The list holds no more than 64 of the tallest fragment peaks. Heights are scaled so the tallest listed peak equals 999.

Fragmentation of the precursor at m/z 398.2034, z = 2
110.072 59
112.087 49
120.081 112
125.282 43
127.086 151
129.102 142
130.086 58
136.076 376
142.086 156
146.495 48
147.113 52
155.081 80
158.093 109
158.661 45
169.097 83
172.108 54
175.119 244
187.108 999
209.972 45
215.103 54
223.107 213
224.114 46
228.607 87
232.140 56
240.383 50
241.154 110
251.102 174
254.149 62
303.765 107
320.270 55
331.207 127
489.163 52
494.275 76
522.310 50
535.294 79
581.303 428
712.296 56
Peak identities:
112.087: immonium R-NH3
136.076: immonium Y
158.093: y1-NH3+
175.119: y1+
187.108: a2+
215.103: b2+
223.107: int. SY-CO
232.140: y2+
251.102: int. SY
331.207: y3+
494.275: y4+
581.303: y5+
Proposed peptide: DVSYVGR
Probability: 99%
PTMs: none; Chemical formula: C34H54N10O12; Theoretical neutral mass: 794.3923 Da; Precursor mass error: -0.0 ppm; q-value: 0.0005; Source protein: 2-oxoglutarate dehydrogenase, mitochondrial (Ogdh1, Q8IQQ0); Stretches of unproven order: D1-V2

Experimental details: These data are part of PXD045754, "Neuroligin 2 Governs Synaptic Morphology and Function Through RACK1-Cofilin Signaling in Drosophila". Sample organism: Drosophila melanogaster. Recorded for this sample: extract: affinity pull-down. Proteins were proteolysed with trypsin. Note that the data were acquired on Q Exactive with HCD fragmentation.